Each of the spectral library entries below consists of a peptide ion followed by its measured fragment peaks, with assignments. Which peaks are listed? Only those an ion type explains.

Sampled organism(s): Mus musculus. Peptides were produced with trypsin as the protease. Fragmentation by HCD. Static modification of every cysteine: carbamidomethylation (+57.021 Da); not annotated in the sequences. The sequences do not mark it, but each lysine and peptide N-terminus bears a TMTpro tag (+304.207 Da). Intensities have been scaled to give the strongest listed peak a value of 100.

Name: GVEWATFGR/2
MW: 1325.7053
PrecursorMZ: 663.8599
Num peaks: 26
120.081 41 Imm-F
158.092 22 y1-NH3
159.092 23 Imm-W
175.119 53 y1
215.114 23 y2-NH3
232.140 11 y2
305.215 12 cleaved tag
362.182 28 y3-NH3
362.235 17 b1
379.209 14 y3
433.309 8 a2
461.305 24 b2
463.229 12 y4-NH3
480.256 14 y4
551.294 20 y5
590.347 100 b3
654.855 37 p-H2O²⁺
737.372 93 y6
748.432 10 a4
776.426 42 b4
847.463 62 b5
866.414 24 y7
930.499 26 b6-H2O
948.510 45 b6
965.482 15 y8
1152.594 27 b8
Conf.: high, 99%

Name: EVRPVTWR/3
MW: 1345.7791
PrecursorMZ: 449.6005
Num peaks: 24
158.092 13 y1-NH3
159.092 22 Imm-W
175.119 40 y1
256.177 4 int. VR
288.134 4 int. TW
305.214 7 cleaved tag
329.688 6 y5²⁺
344.172 6 y2-NH3
345.217 21 b3²⁺
361.198 4 y2
399.225 4 y6-NH3²⁺
434.257 54 b1
457.272 100 y7²⁺
462.246 13 y3
484.797 4 b6-H2O²⁺
493.802 10 b6²⁺
533.327 6 b2
561.315 5 y4
586.840 6 b7²⁺
641.338 4 y5-NH3
658.367 75 y5
672.400 9 b3-NH3
797.442 8 y6-NH3
896.511 11 y7-NH3
Conf.: high, 99%